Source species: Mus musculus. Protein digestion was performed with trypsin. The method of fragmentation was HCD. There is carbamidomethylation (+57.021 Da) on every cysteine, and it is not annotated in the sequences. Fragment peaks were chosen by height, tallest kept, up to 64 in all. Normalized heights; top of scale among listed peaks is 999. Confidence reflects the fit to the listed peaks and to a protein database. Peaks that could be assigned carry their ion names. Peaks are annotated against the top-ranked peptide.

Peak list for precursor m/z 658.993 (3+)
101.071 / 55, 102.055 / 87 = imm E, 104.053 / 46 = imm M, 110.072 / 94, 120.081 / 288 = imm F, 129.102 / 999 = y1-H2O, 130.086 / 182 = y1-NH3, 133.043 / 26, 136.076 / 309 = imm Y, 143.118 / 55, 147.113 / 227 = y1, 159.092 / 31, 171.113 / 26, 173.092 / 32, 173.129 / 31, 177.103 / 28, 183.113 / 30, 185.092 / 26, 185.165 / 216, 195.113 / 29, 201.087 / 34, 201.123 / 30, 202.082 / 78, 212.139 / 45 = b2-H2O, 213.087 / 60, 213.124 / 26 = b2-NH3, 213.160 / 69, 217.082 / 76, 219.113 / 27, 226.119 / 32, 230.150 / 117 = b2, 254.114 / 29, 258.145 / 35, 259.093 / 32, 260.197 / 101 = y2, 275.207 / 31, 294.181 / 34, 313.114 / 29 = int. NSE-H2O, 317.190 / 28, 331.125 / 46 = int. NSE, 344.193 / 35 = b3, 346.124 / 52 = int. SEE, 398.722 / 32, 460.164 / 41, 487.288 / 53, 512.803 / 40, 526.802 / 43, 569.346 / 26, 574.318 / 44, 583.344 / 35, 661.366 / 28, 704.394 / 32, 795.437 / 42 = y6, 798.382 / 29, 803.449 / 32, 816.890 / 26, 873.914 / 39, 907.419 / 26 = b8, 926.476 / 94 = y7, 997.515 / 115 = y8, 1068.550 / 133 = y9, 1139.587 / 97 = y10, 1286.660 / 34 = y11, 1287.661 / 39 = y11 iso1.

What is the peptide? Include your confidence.
TKNSEEFAAAMSRYELK
Confidence: very high

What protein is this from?
Apolipoprotein B-100 (Apob, E9Q414), residues 116 to 132.

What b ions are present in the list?
b2, b3 and b8.